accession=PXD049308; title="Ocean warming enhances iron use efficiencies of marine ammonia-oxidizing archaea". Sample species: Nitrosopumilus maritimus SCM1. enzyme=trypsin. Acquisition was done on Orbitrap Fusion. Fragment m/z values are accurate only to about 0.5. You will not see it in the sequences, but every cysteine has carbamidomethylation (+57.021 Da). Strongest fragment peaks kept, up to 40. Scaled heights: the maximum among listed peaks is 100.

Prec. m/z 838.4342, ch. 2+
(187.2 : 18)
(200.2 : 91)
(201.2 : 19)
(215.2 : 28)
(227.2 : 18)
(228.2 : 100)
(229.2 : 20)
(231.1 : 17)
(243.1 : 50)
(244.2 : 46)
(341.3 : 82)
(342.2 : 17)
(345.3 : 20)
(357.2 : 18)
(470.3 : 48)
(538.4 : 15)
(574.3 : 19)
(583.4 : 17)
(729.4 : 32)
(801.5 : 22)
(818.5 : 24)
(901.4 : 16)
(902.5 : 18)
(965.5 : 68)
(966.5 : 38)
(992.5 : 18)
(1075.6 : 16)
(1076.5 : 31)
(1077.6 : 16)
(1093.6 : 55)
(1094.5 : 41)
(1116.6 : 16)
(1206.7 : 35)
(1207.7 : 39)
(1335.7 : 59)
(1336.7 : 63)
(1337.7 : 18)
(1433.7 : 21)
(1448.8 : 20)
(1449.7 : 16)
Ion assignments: 200.2 a2 | 227.2 y2-NH3 | 228.2 b2 | 341.3 b3 | 345.3 y3 | 470.3 b4 | 538.4 y9-H2O++ | 574.3 y5 | 583.4 b5 | 801.5 y7-NH3 | 818.5 y7 | 965.5 y8 | 966.5 y8 isotope | 1075.6 y9-H2O | 1076.5 y9-NH3 | 1077.6 y9-NH3 isotope | 1093.6 y9 | 1094.5 y9 isotope | 1206.7 y10 | 1335.7 y11 | 1448.8 y12 | 1449.7 y12 isotope
Proposed sequence: NLIELQFEDTQTPK
Estimated confidence: confident
Mods: none | Precursor mass error: +4.4 ppm | Share of listed intensity explained: 64% | Bond coverage: 8 of 13 | Protein match: Uncharacterized protein (Nmar_1476, A9A4R8) | Location: 47-60 | Species: Nitrosopumilus maritimus